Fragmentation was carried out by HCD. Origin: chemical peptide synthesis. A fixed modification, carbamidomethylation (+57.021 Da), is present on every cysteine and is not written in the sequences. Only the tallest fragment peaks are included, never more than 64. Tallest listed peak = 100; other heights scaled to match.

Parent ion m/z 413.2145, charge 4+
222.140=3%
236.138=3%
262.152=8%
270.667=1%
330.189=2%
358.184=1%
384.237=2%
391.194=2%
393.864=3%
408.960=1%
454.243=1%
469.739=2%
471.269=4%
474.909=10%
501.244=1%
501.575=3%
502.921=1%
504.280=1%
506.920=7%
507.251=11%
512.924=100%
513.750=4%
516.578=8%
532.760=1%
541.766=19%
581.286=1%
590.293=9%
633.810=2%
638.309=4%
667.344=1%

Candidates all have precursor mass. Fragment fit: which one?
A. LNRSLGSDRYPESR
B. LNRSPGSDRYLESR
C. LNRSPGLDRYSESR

Option B, LNRSPGSDRYLESR.

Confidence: 0.99
Peak annotations: 512.924 y13 3+ | 541.766 y9 2+ | 474.909 y12 3+ | 590.293 y10 2+ | 262.152 y2 | 471.269 b4 | 393.864 y10 3+ | 236.138 b4 2+ | 469.739 y7 2+ | 384.237 b3 | 633.810 y11 2+ | 391.194 y3 | 408.960 precursor-NH3 4+ | 532.760 y9-H2O 2+ | 581.286 y10-H2O 2+ | 454.243 b4-NH3 | 358.184 NRS internal | 667.344 y5 | 504.280 y4